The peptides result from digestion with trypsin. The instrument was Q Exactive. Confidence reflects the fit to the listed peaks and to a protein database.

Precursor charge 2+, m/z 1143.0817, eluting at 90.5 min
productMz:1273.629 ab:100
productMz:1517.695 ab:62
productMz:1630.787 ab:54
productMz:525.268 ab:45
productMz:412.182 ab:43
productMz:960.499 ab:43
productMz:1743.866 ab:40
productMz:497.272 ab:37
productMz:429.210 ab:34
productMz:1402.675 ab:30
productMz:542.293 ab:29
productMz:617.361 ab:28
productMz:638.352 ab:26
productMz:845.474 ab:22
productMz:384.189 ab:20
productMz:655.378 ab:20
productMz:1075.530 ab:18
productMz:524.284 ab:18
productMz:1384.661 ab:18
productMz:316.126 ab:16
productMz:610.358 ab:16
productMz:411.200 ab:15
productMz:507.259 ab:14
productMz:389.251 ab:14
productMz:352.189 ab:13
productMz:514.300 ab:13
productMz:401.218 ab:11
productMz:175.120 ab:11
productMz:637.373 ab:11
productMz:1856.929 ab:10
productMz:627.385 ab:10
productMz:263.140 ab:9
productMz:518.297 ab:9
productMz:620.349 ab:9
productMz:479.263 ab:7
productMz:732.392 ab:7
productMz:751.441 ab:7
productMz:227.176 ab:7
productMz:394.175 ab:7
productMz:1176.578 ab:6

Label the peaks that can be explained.
175.12 y1 +R | 389.25 y3 +TL | 518.30 y4 +E | 617.36 y5 +V | 732.39 y6 +D | 845.47 y7 +L | 960.50 y8 +D | 1075.53 y9 +N[Deamidated] | 1176.58 y10 +T | 1273.63 y11 +P | 1402.68 y12 +E | 1517.70 y13 +D | 1630.79 y14 +L | 1743.87 y15 +L | 316.13 b4 | 429.21 b5 +L | 542.29 b6 +L | 655.38 b7 +L | 1384.66 y12-18 | 411.20 b5-18 | 412.18 b5-17 | 524.28 b6-18 | 525.27 b6-17 | 637.37 b7-18 | 638.35 b7-17 | 751.44 b8-17 | 401.22 a5 | 514.30 a6 | 627.39 a7 | 227.18 LL internal

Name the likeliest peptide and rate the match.
SGGNLLLLDEPTN[Deamidated]DLDVETLR (confidence 0.99)

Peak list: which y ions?
y1, y3, y4, y5, y6, y7, y8, y9, y10, y11, y12, y13, y14 and y15.

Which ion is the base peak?
The peak at m/z 1273.629 is the ion y11, which here means the last 11 residues (PTNDLDVETLR), charge 1+.